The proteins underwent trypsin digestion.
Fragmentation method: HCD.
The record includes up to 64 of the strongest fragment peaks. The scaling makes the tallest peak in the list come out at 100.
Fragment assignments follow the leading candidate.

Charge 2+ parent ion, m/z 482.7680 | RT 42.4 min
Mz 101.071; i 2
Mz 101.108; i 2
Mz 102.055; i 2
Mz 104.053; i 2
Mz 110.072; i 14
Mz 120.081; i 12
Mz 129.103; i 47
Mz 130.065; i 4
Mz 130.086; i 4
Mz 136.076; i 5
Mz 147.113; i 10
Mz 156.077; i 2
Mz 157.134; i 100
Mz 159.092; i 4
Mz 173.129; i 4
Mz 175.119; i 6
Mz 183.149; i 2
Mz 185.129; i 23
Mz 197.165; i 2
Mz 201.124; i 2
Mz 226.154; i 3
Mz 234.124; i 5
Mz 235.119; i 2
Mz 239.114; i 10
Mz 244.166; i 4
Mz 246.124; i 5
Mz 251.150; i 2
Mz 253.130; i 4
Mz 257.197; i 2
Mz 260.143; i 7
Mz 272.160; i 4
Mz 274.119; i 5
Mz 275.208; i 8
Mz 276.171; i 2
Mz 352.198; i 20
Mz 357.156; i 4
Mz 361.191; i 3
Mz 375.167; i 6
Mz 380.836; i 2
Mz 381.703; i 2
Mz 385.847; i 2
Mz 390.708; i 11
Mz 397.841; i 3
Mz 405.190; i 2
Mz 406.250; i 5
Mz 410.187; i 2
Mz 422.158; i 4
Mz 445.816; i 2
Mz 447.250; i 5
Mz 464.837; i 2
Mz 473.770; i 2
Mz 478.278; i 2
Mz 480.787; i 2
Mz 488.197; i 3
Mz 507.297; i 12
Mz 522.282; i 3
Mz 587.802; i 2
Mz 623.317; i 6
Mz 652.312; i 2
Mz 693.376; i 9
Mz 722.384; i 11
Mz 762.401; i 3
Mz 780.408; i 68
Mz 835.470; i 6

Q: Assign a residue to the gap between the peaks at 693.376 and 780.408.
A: That is a gap of 87.032, so it matches serine (S) (residue mass 87.032).

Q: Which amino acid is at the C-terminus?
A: Residue: lysine (K).

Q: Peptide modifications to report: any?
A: The answer is no.

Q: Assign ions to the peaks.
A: 147.11 is y1 +K | 275.21 is y2 +K | 406.25 is y3 +M | 507.30 is y4 +T | 693.38 is y5 +W | 780.41 is y6 +S | 390.71 is y6^2+ | 447.25 is y7^2+ +I | 185.13 is b2 +AI | 272.16 is b3 +S | 129.10 is y1-H2O | 130.09 is y1-NH3 | 257.20 is y2-H2O | 762.40 is y6-H2O | 381.70 is y6-H2O^2+ | 157.13 is a2 | 244.17 is a3 | 173.13 is int IS-CO | 201.12 is int IS | 246.12 is int SW-CO | 260.14 is int MK | 274.12 is int SW | 357.16 is int SWT-H2O | 361.19 is int TMK | 375.17 is int SWT | 101.11 is Imm-K | 104.05 is Imm-M | 159.09 is Imm-W

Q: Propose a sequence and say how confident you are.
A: AISWTMKK
Probability: 99%
Other possibilities: none

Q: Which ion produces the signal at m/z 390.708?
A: m/z 390.708 is due to y6^2+, that is, the last 6 residues (SWTMKK), charge 2+.

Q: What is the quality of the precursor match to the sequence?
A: theoretical_mz=482.7679; error=+0.3 ppm.

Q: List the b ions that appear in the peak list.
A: b2 and b3.